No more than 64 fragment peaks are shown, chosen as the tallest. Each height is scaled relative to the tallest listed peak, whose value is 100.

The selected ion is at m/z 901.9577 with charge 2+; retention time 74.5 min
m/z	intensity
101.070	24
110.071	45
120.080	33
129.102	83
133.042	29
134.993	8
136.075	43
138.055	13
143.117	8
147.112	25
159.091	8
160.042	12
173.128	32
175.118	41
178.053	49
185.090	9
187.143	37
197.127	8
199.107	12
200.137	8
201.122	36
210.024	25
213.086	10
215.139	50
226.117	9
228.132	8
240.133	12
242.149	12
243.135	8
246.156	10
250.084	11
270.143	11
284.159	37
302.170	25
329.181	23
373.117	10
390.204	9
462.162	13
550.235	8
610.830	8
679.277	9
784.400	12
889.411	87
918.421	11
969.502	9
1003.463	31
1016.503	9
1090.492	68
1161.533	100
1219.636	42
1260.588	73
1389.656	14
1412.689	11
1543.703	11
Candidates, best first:
* TLSLQVASNPIEC[+57.0215]SQR (prob. 99%)
Modifications: carbamidomethylation on C13; Formula: C74H127N23O27S; Calculated mass: 1801.8992 Da; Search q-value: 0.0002; Protein's organism: Mus musculus; Neutral mass: 1801.901 Da; Order taken from the database: T1-L2, L4-Q5, P10-I11, S14-Q15
Ion assignments:
175.118 → y1 +R
390.204 → y3 +SQ
550.235 → y4 +C[+57.0215]
679.277 → y5 +E
889.411 → y7 +PI
1003.463 → y8 +N
1090.492 → y9 +S
1161.533 → y10 +A
1260.588 → y11 +V
215.139 → b2 +TL
302.170 → b3 +S
197.127 → b2-H2O
284.159 → b3-H2O
187.143 → a2
173.128 → internal LS-CO
200.137 → internal QV-CO
201.122 → internal LS
228.132 → internal QV
242.149 → internal LQ
243.135 → internal IE
329.181 → internal SLQ
101.070 → immonium Q
133.042 → immonium C(cam)

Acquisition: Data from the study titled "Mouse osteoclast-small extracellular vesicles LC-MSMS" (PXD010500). Organism: Mus musculus. The digestion used trypsin. The measurements were made on Q Exactive.